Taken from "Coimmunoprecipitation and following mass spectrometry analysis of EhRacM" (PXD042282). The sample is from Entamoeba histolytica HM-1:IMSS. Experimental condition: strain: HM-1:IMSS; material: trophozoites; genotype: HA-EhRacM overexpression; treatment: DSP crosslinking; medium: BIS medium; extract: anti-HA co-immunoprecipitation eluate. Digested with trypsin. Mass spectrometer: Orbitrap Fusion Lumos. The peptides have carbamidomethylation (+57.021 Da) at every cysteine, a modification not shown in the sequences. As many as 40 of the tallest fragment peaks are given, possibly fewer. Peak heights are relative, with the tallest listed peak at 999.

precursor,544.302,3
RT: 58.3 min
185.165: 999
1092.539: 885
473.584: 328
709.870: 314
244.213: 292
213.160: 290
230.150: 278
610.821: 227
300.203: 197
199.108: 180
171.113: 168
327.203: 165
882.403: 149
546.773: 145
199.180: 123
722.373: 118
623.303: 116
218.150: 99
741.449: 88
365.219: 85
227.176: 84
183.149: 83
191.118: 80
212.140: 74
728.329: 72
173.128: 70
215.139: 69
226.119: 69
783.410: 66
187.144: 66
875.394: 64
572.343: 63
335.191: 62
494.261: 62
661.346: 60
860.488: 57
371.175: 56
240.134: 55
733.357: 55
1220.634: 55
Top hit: IVPTKPLCVEEFAK
Chance of being right: 99%
Next best: none
Modifications: only the fixed ones | Monoisotopic mass: 1629.8800 Da
Assignments: PT-CO internal = 171.11, a2 = 185.17, PT internal = 199.11, TK-H2O internal = 212.14, b2 = 213.16, y2 = 218.15, TK internal = 230.15, PTK internal = 327.20, y3 = 365.22, PLC internal = 371.18, y12+++ = 473.58, y4 = 494.26, y9++ = 546.77, y10++ = 610.82, y5 = 623.30, y11++ = 661.35, y12++ = 709.87, y6 = 722.37, PLCVEE internal = 728.33, y7 = 882.40, y9 = 1092.54, y10 = 1220.63